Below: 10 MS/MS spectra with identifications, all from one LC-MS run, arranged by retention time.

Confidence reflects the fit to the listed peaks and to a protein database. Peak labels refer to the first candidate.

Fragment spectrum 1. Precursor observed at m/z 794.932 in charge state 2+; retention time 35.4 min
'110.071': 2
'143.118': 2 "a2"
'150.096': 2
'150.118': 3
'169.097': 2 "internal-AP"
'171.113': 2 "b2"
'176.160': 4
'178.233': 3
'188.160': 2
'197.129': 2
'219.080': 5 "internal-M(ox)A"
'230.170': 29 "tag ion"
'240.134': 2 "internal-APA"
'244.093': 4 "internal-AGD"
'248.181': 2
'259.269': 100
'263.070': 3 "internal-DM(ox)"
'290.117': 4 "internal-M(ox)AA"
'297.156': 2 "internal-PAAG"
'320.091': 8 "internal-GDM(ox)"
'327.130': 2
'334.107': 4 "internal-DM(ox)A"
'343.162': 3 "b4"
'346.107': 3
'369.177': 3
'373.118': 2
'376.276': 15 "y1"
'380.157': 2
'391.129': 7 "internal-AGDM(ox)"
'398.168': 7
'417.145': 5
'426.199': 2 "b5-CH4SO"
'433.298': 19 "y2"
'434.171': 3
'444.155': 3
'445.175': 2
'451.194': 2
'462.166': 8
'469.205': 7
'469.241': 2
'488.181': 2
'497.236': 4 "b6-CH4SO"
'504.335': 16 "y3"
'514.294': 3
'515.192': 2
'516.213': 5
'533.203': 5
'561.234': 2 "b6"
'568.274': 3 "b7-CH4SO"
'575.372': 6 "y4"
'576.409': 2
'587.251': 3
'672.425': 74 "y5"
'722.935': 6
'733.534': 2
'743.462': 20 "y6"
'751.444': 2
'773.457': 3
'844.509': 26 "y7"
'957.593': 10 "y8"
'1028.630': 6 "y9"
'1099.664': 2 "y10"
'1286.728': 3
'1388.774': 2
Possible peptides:
1) VAGDM(ox)AAITAPAAGK(tmt) (prob. 99%)
Calculated mass: 1587.8493 Da; Explained intensity: 57%; Residues whose order the peaks leave open: V1-A2, G3-D4

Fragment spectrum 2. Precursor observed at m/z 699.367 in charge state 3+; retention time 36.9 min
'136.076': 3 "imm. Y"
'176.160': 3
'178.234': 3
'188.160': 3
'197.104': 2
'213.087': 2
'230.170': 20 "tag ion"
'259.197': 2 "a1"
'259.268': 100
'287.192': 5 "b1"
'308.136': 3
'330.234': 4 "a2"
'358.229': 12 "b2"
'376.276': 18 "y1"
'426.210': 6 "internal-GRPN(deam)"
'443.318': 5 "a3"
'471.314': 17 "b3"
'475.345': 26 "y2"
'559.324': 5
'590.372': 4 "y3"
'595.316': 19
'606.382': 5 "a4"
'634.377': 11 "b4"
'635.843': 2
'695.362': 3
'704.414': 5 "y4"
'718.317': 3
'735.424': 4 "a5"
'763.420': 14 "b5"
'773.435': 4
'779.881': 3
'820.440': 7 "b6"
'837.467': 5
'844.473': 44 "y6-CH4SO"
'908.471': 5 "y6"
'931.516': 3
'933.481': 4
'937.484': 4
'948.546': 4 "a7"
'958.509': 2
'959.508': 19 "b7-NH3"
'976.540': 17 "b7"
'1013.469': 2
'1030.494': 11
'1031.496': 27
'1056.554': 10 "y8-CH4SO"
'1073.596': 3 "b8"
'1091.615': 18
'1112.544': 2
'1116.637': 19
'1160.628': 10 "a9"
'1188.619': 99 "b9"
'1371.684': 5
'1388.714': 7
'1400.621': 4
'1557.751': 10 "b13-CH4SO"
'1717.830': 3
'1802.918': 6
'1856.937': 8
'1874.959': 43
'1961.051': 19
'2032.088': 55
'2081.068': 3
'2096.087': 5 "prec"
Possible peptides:
1) (tmt)-GAIYEGRPN(deam)GM(ox)NDVK(tmt) (prob. 90%)
Calculated mass: 2095.0774 Da; Explained intensity: 49%; Residues whose order the peaks leave open: G10-M11

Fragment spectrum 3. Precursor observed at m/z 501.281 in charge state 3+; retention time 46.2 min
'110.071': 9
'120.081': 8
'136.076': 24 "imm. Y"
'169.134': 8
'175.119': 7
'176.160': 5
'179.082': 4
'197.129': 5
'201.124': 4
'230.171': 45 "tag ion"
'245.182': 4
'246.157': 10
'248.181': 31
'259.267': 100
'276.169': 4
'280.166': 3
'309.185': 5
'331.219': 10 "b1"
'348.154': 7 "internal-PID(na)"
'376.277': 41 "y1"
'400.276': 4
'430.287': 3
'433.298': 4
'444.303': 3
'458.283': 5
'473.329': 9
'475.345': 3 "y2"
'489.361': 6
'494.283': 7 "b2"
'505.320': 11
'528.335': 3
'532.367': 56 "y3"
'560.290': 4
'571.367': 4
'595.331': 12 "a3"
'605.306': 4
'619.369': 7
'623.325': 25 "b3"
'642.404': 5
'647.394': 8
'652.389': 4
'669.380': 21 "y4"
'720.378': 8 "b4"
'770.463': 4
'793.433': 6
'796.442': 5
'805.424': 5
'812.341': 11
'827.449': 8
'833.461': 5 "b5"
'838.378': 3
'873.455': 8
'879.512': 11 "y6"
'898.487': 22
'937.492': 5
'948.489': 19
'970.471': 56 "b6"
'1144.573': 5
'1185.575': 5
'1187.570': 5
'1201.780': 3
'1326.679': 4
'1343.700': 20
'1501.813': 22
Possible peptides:
1) (tmt)-TYEPIDGVK(tmt) with a sodium ion in place of a proton (+21.982 Da) (unlocalised) (prob. 90%)

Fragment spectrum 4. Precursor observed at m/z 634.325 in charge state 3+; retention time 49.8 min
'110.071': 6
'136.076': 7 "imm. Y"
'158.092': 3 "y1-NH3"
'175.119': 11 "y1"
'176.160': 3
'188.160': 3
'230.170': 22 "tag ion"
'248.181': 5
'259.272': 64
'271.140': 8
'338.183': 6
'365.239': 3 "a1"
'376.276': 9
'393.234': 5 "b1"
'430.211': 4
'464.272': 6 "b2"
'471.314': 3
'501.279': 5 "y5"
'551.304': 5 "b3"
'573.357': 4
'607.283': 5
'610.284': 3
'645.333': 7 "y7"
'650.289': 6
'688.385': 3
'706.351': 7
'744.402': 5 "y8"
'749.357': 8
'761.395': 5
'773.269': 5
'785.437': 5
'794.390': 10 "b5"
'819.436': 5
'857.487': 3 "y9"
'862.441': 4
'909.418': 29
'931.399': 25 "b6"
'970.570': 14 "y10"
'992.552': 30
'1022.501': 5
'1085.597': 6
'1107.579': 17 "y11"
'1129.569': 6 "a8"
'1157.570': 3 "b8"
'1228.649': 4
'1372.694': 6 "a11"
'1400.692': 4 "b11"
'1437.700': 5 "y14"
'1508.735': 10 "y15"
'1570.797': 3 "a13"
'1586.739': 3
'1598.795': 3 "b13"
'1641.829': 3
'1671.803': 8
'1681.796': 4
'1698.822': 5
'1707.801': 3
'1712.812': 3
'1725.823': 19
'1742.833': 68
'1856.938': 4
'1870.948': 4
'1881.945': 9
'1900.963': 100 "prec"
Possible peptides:
1) (tmt)-YASQDDIIVGSPTAGR + a sodium ion in place of a proton (+21.982 Da) (site open) (prob. 90%)

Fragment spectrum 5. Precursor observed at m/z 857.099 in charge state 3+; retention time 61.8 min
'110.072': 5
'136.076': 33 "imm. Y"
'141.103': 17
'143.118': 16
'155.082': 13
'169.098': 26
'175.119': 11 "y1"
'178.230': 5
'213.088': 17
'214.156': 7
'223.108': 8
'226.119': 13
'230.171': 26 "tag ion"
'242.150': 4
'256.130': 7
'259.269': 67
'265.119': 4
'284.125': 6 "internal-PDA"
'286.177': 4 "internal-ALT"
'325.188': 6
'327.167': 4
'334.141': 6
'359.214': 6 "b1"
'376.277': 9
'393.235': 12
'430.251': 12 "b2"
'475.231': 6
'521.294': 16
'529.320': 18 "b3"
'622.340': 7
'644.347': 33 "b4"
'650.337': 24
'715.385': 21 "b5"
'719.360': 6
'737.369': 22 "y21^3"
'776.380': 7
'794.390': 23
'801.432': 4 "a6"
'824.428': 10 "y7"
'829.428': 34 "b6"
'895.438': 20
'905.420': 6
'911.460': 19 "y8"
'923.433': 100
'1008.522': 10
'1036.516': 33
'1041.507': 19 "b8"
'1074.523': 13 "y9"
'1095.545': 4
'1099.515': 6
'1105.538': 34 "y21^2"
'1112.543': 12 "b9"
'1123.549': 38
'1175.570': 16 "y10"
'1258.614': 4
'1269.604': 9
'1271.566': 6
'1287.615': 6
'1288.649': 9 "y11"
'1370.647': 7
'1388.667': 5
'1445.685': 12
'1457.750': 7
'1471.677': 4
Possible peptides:
1) (tmt)-EAVN(deam)ANPDAPALTYSGQTLSYR picked at isotope +1 (prob. 90%)
Calculated mass: 2567.2707 Da; Explained intensity: 37%; Residues whose order the peaks leave open: P7-D8, P10-A11, G16-Y21

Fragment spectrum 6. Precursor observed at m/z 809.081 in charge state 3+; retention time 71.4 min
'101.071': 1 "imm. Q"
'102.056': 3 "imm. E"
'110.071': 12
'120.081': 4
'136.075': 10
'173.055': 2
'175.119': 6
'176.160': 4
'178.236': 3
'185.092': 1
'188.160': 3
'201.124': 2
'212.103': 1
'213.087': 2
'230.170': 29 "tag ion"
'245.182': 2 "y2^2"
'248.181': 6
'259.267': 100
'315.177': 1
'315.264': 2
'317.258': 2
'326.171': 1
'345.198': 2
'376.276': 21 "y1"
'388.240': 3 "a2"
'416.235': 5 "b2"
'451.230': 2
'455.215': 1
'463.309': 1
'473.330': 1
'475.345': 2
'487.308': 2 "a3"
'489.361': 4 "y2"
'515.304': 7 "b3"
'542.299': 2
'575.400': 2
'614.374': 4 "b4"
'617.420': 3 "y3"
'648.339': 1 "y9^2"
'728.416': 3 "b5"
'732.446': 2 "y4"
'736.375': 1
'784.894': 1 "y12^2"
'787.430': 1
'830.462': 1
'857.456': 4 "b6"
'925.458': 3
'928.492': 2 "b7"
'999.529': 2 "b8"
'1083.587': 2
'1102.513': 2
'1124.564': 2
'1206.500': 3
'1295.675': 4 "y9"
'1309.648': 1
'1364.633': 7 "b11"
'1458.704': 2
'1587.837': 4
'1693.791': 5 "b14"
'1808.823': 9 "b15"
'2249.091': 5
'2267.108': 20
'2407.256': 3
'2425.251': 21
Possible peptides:
1) (tmt)-GEVVNEAAMPDLTDDQLK(tmt) with a sodium ion in place of a proton (+21.982 Da); the site is not settled (prob. 90%)

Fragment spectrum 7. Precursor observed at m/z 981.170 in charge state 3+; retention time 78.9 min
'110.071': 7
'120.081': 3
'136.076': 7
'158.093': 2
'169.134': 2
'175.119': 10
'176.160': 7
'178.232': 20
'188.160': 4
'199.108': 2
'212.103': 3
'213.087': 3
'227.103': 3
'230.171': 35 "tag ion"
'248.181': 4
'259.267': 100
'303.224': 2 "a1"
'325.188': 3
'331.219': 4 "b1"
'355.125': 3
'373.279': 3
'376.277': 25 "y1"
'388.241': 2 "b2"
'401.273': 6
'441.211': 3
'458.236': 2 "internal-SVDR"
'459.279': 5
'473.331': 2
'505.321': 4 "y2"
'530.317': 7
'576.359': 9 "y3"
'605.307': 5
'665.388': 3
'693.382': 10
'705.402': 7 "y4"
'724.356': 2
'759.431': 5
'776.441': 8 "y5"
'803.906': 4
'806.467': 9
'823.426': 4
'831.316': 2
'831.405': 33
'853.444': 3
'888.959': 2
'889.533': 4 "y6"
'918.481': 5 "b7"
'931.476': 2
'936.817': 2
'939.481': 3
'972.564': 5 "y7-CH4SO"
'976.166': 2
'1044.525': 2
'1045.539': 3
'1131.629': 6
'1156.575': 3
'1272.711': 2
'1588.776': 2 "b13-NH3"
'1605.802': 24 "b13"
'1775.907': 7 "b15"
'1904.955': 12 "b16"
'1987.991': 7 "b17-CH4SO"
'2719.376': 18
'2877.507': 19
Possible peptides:
1) (tmt)-TGTQSVDRESLSDVAEM(ox)LAEAEK(tmt) picked at isotope +1 (prob. 99%)
Calculated mass: 2939.4799 Da; Explained intensity: 32%; Residues whose order the peaks leave open: T3-D7, R8-D13, V14-A15

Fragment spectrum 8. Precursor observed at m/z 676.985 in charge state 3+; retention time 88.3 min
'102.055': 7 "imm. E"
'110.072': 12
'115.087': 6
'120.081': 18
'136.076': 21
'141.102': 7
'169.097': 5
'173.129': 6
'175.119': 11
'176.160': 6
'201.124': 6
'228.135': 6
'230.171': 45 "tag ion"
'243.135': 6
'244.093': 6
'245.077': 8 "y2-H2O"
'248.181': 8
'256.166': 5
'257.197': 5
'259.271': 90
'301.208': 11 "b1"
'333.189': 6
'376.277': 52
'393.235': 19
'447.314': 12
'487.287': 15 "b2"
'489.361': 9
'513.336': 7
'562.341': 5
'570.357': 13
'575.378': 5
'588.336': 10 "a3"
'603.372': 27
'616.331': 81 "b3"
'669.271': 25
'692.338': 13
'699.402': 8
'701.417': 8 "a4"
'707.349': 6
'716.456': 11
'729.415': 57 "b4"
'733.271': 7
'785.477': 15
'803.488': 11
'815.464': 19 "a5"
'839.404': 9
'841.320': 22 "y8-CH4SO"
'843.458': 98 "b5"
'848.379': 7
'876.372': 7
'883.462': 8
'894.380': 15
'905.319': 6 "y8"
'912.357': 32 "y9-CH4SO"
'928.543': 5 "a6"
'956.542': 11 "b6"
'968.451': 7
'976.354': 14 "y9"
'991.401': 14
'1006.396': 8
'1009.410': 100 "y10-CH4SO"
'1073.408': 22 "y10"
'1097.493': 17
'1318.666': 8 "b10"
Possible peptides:
1) (tmt)-AWELNLPAGDLSTM(ox)ED, carrying a sodium ion in place of a proton (+21.982 Da) at an undetermined site (prob. 90%)

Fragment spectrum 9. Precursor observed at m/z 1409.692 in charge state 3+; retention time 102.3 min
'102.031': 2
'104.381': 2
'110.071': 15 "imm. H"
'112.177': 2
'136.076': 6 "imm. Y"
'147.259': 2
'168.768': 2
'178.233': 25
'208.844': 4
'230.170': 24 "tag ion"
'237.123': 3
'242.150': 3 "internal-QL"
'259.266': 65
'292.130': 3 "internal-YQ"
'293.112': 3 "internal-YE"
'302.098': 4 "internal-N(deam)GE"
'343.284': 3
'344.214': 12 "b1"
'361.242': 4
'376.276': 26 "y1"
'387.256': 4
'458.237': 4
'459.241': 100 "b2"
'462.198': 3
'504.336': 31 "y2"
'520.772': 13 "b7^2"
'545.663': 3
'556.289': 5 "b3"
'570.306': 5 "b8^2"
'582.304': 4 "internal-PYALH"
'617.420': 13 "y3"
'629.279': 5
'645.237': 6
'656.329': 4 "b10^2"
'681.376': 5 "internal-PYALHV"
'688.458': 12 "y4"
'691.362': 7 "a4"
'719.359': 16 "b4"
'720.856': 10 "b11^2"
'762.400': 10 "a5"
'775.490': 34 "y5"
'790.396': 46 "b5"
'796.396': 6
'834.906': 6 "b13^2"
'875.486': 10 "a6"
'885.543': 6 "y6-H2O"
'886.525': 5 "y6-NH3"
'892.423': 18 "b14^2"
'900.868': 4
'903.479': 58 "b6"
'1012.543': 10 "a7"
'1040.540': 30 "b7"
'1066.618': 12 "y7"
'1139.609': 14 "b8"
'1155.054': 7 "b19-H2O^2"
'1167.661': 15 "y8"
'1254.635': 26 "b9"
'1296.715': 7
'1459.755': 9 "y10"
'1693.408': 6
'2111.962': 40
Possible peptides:
1) (tmt)-NDPYALHVN(deam)GEIDDVDDITAEQLYETYQSAIQK(tmt) (prob. 99%)
Calculated mass: 4226.0585 Da; Explained intensity: 76%; Residues whose order the peaks leave open: I12-D13, V15-L23, Y24-E25, Y27-Q28

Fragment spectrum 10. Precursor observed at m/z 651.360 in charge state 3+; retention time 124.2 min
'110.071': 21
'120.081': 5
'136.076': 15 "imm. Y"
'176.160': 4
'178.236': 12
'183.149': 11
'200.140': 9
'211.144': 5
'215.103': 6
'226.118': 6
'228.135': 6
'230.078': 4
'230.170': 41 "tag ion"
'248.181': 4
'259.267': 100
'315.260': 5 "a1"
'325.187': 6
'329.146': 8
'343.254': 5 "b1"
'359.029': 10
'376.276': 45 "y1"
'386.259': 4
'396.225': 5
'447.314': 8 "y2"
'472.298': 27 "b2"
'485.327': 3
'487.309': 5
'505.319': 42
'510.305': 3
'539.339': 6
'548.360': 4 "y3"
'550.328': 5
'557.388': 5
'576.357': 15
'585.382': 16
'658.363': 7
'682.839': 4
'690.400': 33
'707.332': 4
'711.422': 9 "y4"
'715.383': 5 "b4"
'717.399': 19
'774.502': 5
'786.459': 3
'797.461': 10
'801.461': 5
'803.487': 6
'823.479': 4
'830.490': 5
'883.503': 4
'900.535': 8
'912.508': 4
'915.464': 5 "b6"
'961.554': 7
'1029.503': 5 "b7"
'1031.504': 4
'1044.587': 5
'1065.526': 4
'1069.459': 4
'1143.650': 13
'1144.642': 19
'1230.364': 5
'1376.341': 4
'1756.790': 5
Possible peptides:
1) (tmt)-IEDQEANPLYTAK(tmt) picked at isotope +2 (prob. 99%)
Calculated mass: 1949.0512 Da; Explained intensity: 25%; Residues whose order the peaks leave open: D3-Q4, E5-A6, P8-L9

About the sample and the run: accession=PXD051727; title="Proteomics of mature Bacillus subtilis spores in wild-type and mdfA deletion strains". The specimen is from Bacillus subtilis PY79. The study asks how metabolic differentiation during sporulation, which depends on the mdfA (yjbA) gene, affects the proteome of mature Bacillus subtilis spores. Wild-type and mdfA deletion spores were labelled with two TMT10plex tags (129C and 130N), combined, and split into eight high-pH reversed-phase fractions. Experimental condition: strain: PY79; material: mature spores; extract: high pH reversed-phase peptide fraction; fraction: 2. Protein cleavage by trypsin. Measured on Orbitrap Fusion.